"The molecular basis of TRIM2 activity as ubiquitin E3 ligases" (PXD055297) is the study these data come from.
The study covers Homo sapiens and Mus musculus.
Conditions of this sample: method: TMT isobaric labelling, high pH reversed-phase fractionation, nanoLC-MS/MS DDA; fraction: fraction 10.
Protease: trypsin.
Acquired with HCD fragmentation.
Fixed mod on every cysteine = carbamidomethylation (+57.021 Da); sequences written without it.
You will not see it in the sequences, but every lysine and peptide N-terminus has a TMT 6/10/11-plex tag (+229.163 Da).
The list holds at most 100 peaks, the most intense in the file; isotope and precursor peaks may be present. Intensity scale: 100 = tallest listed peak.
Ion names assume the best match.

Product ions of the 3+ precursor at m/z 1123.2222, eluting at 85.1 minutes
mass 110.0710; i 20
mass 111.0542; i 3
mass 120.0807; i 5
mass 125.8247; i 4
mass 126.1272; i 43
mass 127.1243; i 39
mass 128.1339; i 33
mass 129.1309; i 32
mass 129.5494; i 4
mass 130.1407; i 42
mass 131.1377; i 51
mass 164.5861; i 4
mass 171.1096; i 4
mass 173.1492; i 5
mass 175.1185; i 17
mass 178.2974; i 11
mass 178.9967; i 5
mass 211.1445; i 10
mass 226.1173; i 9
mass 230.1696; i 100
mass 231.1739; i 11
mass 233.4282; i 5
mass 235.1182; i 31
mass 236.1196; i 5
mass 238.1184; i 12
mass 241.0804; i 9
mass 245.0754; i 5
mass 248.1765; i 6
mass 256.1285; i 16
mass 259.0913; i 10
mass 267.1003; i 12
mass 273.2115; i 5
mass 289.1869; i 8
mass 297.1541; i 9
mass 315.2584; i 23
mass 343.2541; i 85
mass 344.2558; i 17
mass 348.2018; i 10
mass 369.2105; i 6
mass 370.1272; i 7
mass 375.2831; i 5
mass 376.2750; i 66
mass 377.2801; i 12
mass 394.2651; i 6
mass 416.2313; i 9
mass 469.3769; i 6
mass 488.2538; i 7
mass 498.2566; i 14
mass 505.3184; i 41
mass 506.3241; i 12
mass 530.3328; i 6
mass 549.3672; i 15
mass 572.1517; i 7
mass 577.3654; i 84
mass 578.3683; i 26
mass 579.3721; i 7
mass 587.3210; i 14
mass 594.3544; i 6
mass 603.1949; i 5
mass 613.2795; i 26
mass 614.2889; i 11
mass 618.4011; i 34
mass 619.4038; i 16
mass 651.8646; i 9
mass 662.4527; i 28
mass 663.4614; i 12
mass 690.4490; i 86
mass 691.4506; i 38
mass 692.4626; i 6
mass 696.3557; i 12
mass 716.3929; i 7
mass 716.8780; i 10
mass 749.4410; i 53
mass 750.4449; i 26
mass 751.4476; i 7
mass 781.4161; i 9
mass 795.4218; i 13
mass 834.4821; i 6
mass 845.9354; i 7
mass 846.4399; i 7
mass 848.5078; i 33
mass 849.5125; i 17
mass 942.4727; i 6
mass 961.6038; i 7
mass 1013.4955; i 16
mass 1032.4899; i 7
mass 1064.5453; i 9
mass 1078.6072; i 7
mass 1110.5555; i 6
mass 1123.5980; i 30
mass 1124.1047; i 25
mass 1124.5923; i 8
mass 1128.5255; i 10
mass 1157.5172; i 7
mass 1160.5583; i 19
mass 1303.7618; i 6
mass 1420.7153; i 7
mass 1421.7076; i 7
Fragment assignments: y1 = 376.28, y2 = 505.32, y3 = 618.40, y4 = 749.44, y5 = 848.51, y6 = 961.60, y10 = 1420.72, b1 = 343.25, b3 = 577.37, b3++ = 289.19, b4 = 690.45, b9++ = 594.35, b10++ = 651.86, b11++ = 716.39, y8-H2O++ = 587.32, a1 = 315.26, a3 = 549.37, a4 = 662.45, int IP = 211.14, int PH = 235.12, int PGT-H2O = 238.12, int EE-H2O = 241.08, int ED = 245.08, int PGT = 256.13, int EE = 259.09, int PHI = 348.20, int IPGT = 369.21, int PGTLE = 498.26, int PGTLED = 613.28, immonium H = 110.07, intact tag = 230.17, tag reporter = 126.13, tag reporter = 127.12, tag reporter = 128.13, tag reporter = 129.13, tag reporter = 130.14, tag reporter = 131.14, intact tag isotope = 231.17, int PH isotope = 236.12, b1 isotope = 344.26, y1 isotope = 377.28, y2 isotope = 506.32, b3 isotope = 578.37, b3 2nd isotope = 579.37, y3 isotope = 619.40, a4 isotope = 663.46, b4 isotope = 691.45, y4 isotope = 750.44, y4 2nd isotope = 751.45, y5 isotope = 849.51, y10 isotope = 1421.71
Possible sequences:
1) IPHIPGTLEDEEEEEDNDDIVMLEK (very high)
PTMs: only the fixed ones
Monoisotopic mass: 3366.6430 Da
Matched intensity: 77%
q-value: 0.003
Organism: Mus musculus
Observed mass: 3366.645 Da